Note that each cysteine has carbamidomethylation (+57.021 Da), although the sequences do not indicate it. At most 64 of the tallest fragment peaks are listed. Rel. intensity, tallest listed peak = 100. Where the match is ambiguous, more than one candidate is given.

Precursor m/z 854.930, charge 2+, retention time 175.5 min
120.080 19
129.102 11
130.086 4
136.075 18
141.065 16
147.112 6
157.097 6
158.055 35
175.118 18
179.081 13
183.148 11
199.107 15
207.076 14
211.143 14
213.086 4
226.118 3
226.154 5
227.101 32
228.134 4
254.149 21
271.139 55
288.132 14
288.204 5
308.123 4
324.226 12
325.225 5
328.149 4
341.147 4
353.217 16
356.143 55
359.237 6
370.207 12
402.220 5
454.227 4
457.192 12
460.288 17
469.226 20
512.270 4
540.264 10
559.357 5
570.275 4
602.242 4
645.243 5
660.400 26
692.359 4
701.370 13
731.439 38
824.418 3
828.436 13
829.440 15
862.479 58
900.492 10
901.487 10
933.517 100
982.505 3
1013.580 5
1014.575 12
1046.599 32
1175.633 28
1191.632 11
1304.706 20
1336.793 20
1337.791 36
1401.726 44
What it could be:
- [Carbamyl]-YTPEEIAMATVTALR (almost certain)
Theoretical neutral mass: 1707.8502 Da; Share of listed intensity explained: 56%; Backbone bonds with an ion: 13 of 14; From protein: Fructose-bisphosphate aldolase C (ALDOC, P09972); Protein positions: 244-258; Taxon: Homo sapiens
Fragment annotation:
mz,ion
136.075,immonium Y
175.118,y1
179.081,a1
199.107,TP internal
207.076,b1
227.101,PE internal
288.204,y2
308.123,b2
328.149,TPE internal
356.143,PEE internal
359.237,y3
457.192,TPEE internal
460.288,y4
469.226,PEEI internal
540.264,PEEIA internal
559.357,y5
645.243,b5-H2O
660.400,y6
692.359,y13-H2O²⁺
701.370,y13²⁺
731.439,y7
862.479,y8
933.517,y9
1046.599,y10
1175.633,y11
1401.726,y13

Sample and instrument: Sample: Homo sapiens. Proteolytic enzyme: trypsin. Note that fragmentation was by HCD.